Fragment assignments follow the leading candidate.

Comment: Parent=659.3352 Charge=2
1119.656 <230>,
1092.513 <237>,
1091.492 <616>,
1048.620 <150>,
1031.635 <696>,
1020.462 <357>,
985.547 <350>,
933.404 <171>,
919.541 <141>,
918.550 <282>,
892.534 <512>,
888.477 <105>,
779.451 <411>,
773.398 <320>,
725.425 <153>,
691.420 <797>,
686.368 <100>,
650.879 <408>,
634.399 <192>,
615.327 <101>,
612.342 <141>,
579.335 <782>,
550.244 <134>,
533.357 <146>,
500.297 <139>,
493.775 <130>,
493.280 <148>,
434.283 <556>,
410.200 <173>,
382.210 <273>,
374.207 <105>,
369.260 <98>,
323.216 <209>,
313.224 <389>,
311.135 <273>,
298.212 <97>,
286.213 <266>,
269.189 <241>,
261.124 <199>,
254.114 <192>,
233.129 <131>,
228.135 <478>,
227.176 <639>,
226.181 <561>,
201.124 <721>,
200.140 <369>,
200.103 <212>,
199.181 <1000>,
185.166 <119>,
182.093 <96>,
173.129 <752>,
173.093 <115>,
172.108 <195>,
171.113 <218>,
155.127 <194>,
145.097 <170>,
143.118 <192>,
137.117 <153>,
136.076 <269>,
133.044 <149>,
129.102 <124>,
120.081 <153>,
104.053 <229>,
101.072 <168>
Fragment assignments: y1 +K(+8.01) (155.127), y3 +TI (369.260), y4 +M (500.297), y5 +D (615.327), y6 +A (686.368), y7 +S (773.398), y9 +SC(+57.02) (1020.462), y10 +A (1091.492), b2 +LL (227.176), b3 +A (298.212), y1-H2O (137.117), a2 (199.181), Imm-M (104.053), Imm-C(cam) (133.044)
Shortlist:
1. LLASC(+57.02)SADMTIK(+8.01) (99%)
Formula: C48[13C]6H96N12[15N]2O19S2 | Calculated monoisotopic mass: 1316.6560 Da | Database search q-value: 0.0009 | Residues whose order the peaks leave open: S4-C5, T10-I11

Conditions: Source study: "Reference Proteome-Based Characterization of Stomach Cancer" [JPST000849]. The sample is from Homo sapiens. Experimental condition: strain: SNU-5; material: cells; health: stomach cancer; fraction: fraction 7. The digesting enzyme was trypsin. Instrument = Q Exactive; fragmentation = HCD.